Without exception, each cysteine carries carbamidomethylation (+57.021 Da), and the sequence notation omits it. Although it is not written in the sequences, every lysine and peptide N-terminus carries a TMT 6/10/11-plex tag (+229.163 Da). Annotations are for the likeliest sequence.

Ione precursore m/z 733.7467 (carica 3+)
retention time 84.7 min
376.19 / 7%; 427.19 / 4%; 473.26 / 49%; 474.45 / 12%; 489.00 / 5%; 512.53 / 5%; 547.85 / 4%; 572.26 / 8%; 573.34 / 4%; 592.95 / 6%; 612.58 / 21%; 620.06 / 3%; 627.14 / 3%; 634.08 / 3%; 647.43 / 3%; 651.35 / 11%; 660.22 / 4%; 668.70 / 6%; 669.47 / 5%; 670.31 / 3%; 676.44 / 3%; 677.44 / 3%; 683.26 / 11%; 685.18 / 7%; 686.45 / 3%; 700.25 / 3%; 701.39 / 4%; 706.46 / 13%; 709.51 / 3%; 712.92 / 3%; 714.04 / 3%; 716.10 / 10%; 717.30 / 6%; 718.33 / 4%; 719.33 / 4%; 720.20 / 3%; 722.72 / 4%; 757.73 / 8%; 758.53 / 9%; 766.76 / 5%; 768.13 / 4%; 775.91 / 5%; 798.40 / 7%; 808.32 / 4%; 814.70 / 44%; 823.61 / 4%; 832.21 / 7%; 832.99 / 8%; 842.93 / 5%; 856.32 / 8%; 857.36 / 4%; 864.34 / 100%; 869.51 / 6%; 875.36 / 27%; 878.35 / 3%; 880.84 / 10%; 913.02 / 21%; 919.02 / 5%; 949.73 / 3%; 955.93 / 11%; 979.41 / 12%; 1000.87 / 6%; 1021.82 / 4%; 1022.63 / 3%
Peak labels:
376.19 y(1)+ +K
473.26 y(2)+ +P
572.26 y(3)+ +V
701.39 y(10)++
798.40 b(6)+
757.73 b(12)++
814.70 b(13)++ +L
864.34 b(14)++ +V
474.45 y(2)+ iso1
573.34 y(3)+ iso1
Proposed peptide: SVAPDVPEDLDFLVPK [90%]
Molecular formula: C96[13C]8H165N19[15N]2O30 | Intensity explained: 41% | Bond coverage: 5 of 15 | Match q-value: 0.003 | Source protein: Zinc finger protein 638 (ZNF638, A0A8D0ZDJ2) | Protein's organism: Sus scrofa | Measured neutral mass: 2198.218 Da | Stretches of unproven order: S1-V6, P7-F12

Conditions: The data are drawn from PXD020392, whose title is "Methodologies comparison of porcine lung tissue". Organism(s): Sus scrofa domesticus. Proteins were cut into peptides with trypsin. Peptides were fragmented with CID and the spectra were recorded on Orbitrap Fusion Lumos. Expect fragment mass errors of up to 0.5 m/z.